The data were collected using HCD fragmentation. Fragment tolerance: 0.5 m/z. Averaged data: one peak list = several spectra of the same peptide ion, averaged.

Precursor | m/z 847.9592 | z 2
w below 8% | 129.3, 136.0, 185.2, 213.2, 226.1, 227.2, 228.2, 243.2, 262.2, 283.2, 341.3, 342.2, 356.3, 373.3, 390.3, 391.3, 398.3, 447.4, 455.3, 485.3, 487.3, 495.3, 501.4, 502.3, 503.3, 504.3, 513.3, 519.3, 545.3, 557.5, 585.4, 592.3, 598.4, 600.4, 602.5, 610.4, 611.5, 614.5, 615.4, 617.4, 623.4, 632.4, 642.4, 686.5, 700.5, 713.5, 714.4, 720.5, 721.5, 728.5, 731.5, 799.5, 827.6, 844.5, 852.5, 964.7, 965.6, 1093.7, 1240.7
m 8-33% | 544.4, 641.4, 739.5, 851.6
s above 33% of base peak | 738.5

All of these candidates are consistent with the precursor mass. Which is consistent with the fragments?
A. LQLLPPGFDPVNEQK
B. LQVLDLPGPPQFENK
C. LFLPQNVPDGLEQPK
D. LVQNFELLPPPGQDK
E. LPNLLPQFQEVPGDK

Candidate D. b and y ions matched: 3 for A, 2 for B, 3 for C, 16 for D and 1 for E.

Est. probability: 99%
Fragment annotation: 262.2 = y2+, 390.3 = y3+, 447.4 = y4+, 544.4 = y5+, 641.4 = y6+, 738.5 = y7+, 851.6 = y8+, 964.7 = y9+, 1093.7 = y10+, 1240.7 = y11+, 213.2 = b2+, 341.3 = b3+, 455.3 = b4+, 602.5 = b5+, 731.5 = b6+, 844.5 = b7+, 373.3 = y3-NH3+, 623.4 = y6-H2O+, 720.5 = y7-H2O+, 585.4 = b5-NH3+, 713.5 = b6-H2O+, 714.4 = b6-NH3+, 827.6 = b7-NH3+, 185.2 = a2+, 545.3 = y5+ 13C, 642.4 = y6+ 13C, 739.5 = y7+ 13C, 852.5 = y8+ 13C, 965.6 = y9+ 13C